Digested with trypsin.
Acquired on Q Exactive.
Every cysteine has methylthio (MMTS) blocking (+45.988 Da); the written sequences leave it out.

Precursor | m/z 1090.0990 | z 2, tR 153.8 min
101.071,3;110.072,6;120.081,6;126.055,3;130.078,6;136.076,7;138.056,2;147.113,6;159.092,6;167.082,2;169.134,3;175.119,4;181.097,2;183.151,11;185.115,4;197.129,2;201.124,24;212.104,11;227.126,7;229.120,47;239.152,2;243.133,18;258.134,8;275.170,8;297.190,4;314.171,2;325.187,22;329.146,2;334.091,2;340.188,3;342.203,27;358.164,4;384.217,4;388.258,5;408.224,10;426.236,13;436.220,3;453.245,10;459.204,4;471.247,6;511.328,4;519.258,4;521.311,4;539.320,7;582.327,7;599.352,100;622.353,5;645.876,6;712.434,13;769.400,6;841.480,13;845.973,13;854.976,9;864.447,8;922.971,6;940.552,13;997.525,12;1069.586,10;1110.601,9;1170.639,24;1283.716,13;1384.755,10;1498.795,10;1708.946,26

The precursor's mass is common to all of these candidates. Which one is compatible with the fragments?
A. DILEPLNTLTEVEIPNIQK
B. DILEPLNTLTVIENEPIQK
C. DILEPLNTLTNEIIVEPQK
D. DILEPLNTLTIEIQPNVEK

A, that is, DILEPLNTLTEVEIPNIQK. For the b and y ions, the match counts are 18 for A, 14 for B, 13 for C and 12 for D.

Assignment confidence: confident, 99%
Interpreted peaks: 599.352 [y5+], 229.120 [b2+], 342.203 [b3+], 1708.946 [y15+], 201.124 [a2+], 1170.639 [y10+], 325.187 [internal PLN], 243.133 [internal LE], 845.973 [y15-H2O++], 712.434 [y6+], 841.480 [y7+], 1283.716 [y11+], 426.236 [internal PLNT], 940.552 [y8+], 212.104 [internal PN], 1498.795 [y13+], 1384.755 [y12+], 453.245 [internal PNIQ], 1069.586 [y9+], 1110.601 [b10+], 854.976 [y15++], 275.170 [y2+], 539.320 [internal PLNTL], 582.327 [y5-NH3+], 147.113 [y1+], 471.247 [b4+], 388.258 [y3+], 340.188 [internal LEP], 101.071 [imm(Q)]